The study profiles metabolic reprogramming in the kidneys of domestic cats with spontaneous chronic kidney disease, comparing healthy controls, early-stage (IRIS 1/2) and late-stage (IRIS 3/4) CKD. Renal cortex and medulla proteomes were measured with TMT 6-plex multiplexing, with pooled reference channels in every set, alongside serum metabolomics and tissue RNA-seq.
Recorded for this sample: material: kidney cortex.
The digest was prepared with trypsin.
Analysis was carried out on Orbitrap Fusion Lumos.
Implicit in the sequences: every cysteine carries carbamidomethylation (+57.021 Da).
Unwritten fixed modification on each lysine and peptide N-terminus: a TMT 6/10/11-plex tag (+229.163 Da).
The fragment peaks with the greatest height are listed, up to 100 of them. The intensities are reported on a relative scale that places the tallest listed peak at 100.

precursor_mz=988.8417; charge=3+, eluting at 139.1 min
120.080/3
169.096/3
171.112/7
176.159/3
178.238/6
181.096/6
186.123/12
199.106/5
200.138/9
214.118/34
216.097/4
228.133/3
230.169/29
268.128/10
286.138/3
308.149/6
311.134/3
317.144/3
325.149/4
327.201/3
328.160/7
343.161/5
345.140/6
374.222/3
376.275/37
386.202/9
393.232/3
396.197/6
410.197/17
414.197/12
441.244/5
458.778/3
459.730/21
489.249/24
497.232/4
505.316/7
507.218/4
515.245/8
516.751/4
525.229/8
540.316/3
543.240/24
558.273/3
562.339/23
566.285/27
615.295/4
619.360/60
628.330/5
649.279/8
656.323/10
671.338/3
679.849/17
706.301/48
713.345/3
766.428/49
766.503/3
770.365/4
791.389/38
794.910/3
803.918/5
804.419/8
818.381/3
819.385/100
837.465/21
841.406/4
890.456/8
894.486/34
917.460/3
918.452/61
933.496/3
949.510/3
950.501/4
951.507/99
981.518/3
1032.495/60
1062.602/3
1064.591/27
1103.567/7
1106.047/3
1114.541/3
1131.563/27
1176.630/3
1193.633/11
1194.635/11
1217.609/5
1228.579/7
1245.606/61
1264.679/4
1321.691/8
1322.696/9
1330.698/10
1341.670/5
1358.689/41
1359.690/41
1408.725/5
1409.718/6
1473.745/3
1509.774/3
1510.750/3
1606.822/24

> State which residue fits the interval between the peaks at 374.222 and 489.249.
The interval measures 115.027 and matches aspartate (D), residue mass 115.027.

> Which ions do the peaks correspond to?
376.275 (y1) | 505.316 (y2) | 562.339 (y3) | 619.360 (y4) | 766.428 (y5) | 837.465 (y6) | 894.486 (y7) | 951.507 (y8) | 1064.591 (y9) | 1193.633 (y10) | 1264.679 (y11) | 1321.691 (y12) | 1408.725 (y13) | 1509.774 (y14) | 1606.822 (y15) | 803.918 (y15^2) | 374.222 (b2) | 489.249 (b3) | 649.279 (b4) | 706.301 (b5) | 819.385 (b6) | 918.452 (b7) | 1032.495 (b8) | 1131.563 (b9) | 1245.606 (b10) | 1358.689 (b11) | 933.496 (y8-H2O) | 794.910 (y15-H2O^2) | 1114.541 (b9-NH3) | 1228.579 (b10-NH3) | 1341.670 (b11-NH3) | 791.389 (a6) | 890.456 (a7) | 1103.567 (a9) | 1217.609 (a10) | 1330.698 (a11) | 171.112 (internal GI) | 181.096 (internal PT-H2O) | 186.123 (internal VN-CO) | 199.106 (internal PT) | 200.138 (internal NI-CO) | 214.118 (internal VN) | 216.097 (internal SGA) | 228.133 (internal NI) | 268.128 (internal PTS-H2O) | 286.138 (internal PTS) | 317.144 (internal TSGA) | 327.201 (internal IVN) | 328.160 (internal NVN) | 343.161 (internal PTSG) | 345.140 (internal SGAE) | 414.197 (internal PTSGA) | 441.244 (internal NVNI) | 543.240 (internal PTSGAE) | 120.080 (immonium F) | 230.169 (intact tag) | 804.419 (y15^2 isotope) | 1194.635 (y10 isotope) | 1322.696 (y12 isotope) | 1359.690 (b11 isotope) | 1409.718 (y13 isotope)

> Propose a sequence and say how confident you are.
GSDCGIVNVNIPTSGAEIGGAFGGEK (prob. 0.99)

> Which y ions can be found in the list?
y1, y2, y3, y4, y5, y6, y7, y8, y9, y10, y11, y12, y13, y14 and y15.

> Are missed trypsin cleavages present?
No.

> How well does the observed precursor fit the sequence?
The error is -1.1 ppm, given a calculated m/z of 988.8428.